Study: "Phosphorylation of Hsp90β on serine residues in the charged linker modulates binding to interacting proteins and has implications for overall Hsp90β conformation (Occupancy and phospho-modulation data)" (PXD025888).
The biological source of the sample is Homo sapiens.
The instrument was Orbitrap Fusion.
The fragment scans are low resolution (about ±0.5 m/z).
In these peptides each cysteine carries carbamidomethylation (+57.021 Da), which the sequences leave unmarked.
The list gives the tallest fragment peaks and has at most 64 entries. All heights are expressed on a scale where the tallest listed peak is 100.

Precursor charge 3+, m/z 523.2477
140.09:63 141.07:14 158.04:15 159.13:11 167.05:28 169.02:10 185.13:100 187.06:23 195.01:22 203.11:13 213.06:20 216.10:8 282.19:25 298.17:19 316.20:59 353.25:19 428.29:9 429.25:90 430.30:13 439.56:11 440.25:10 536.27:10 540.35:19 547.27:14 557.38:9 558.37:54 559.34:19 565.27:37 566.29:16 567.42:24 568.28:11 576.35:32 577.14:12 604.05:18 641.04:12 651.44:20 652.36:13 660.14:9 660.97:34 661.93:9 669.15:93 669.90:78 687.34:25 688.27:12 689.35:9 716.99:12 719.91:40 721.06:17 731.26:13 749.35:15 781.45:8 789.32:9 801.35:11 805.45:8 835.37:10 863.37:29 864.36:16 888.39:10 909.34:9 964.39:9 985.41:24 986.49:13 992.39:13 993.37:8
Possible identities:
#1 ETGER(+10)PSNEEIMR(+10) (prob. 0.99)
Monoisotopic mass: 1566.7211 Da
Cleavages seen: 12 of 12
Protein's organism: Homo sapiens
Residues the ladder does not order: none
Annotated peaks: y1 (185.13); a2 (203.11); b2-H2O (213.06); y2-H2O (298.17); y2 (316.20); y3 (429.25); y3 isotope (430.30); y4 (558.37); y4 isotope (559.34); b5-H2O (565.27); y9++ (576.35); y10++ (641.04); y11++ (669.15); y5 (687.34); y5 isotope (688.27); y12++ (719.91); b7-H2O (749.35); y6 (801.35); b8-H2O (863.37); b8-H2O isotope (864.36); y7 (888.39); y8 (985.41); y8 isotope (986.49); b9-H2O (992.39); b9-H2O isotope (993.37)